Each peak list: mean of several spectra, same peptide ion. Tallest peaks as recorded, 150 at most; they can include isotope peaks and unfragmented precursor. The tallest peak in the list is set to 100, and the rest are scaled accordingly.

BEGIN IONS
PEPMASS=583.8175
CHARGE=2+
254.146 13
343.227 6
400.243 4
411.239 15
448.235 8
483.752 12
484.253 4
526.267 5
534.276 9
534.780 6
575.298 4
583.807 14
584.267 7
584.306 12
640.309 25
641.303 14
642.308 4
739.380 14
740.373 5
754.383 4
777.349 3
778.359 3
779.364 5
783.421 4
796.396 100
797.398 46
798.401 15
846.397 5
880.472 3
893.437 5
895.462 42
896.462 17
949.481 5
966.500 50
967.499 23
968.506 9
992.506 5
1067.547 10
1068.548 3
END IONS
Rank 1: VTAVGVNDHVR
Match probability: 99%
Modifications: none
Calculated mass: 1165.6204 Da
Backbone bonds with an ion: 10 of 10
Annotation: 411.239 (y3), 526.267 (y4), 640.309 (y5), 739.380 (y6), 796.396 (y7), 895.462 (y8), 448.235 (y8^2+), 966.500 (y9), 483.752 (y9^2+), 1067.547 (y10), 534.276 (y10^2+), 893.437 (b9), 992.506 (b10), 779.364 (y7-NH3), 949.481 (y9-NH3), 254.146 (b3-H2O), 575.298 (parent-NH3^2+), 583.807 (parent^2+), 484.253 (y9^2+ 13C), 534.780 (y10^2+ 13C), 584.306 (parent^2+ 13C), 641.303 (y5 13C), 642.308 (y5 13C2), 740.373 (y6 13C), 797.398 (y7 13C), 798.401 (y7 13C2), 896.462 (y8 13C), 967.499 (y9 13C), 968.506 (y9 13C2), 1068.548 (y10 13C)

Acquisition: The sample is from Zea mays. Fragment ions were generated by CID.